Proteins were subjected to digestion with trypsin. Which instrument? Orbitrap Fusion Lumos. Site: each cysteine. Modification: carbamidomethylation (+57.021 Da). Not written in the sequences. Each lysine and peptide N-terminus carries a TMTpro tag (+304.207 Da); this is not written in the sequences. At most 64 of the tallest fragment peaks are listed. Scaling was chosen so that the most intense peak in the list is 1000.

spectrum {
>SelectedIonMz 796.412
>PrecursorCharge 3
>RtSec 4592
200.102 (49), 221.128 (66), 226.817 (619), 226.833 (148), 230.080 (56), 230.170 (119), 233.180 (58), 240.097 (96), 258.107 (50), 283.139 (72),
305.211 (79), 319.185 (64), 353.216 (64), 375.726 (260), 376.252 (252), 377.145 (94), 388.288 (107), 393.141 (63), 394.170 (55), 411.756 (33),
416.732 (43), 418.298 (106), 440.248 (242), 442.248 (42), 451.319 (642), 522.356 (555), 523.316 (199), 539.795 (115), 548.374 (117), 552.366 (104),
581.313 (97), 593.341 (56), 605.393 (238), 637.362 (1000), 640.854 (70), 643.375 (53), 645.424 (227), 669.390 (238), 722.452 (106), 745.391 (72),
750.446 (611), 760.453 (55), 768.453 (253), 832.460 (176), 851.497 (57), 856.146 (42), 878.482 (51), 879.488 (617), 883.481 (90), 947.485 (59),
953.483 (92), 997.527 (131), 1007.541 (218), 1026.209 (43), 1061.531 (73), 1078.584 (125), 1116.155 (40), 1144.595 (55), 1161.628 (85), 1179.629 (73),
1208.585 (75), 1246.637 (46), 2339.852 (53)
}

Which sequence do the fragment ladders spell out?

A precursor at m/z 796.412 with charge 3+ means a neutral mass of 2386.214 Da.

The y ladder begins at 19.018 (water plus a proton) and is read from the C-terminus:
y1 451.319: +432.301 = K(+304.21)
y2 522.356: +71.037 = A
y3 669.390: +147.034 = M(+15.99)
y4 832.460: +163.070 = Y
y5 947.485: +115.025 = D
y6 1061.531: +114.046 = N
y7 1208.585: +147.054 = F
Mass difference, last y ion to MH+: 1178.64 = a gap of unknown composition

b series (read from the N-terminus; start 1.007, a proton):
b1 376.252: +375.245 = A with the terminal +304.21
b2 523.316: +147.064 = F
b3 637.362: +114.046 = N
b4 750.446: +113.084 = L/I
b5 879.488: +129.042 = E
b6 1007.541: +128.053 = Q
b7 1078.584: +71.043 = A
b8 1179.629: +101.045 = T

The match is the peptide AFNIEQATFNDYM[+15.9949]AK. Its calculated mass is 2386.212 Da. The mass differences alone cannot distinguish L from I.

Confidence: 0.99
Fragment assignments:
200.102,internal QA
240.097,internal EQ-18
258.107,internal EQ
305.211,intact tag
376.252,b1
377.145,internal FND
393.141,internal NDY
416.732,y4^2+
451.319,y1
522.356,y2
523.316,b2
605.393,y3-64
637.362,b3
669.390,y3
722.452,a4
750.446,b4
768.453,y4-64
832.460,y4
851.497,a5
879.488,b5
883.481,y5-64
947.485,y5
997.527,y6-64
1007.541,b6
1061.531,y6
1078.584,b7
1144.595,y7-64
1161.628,b8-18
1179.629,b8
1208.585,y7